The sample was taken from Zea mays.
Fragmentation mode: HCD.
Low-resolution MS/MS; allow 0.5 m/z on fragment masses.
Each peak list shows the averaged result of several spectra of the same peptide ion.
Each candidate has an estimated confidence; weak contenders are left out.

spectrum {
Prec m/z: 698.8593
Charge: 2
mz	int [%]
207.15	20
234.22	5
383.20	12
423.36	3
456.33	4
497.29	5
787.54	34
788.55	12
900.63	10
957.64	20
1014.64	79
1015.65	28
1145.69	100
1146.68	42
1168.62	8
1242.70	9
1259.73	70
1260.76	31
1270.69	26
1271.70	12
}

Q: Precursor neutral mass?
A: A neutral mass of 1395.704 Da follows from (m/z − 1.00728) × 2.

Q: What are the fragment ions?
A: 234.22 b2-H2O; 383.20 b3; 423.36 b4-NH3; 456.33 y4-NH3; 497.29 b5; 787.54 y7; 788.55 y7 M+1; 900.63 y8; 957.64 y9; 1014.64 y10; 1015.65 y10 M+1; 1145.69 y11; 1146.68 y11 M+1; 1242.70 y12-NH3; 1259.73 y12; 1260.76 y12 M+1

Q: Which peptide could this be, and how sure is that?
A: HNMGGLSVQNALR
Chance of being right: 0.99
Alternative assignments: none close

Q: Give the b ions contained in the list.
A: b3 and b5.

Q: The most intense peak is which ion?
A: That peak, m/z 1145.69, is y11: the last 11 residues (MGGLSVQNALR), charge 1+.

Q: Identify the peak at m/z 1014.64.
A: The m/z 1014.64 peak is y10, meaning the last 10 residues (GGLSVQNALR), charge 1+.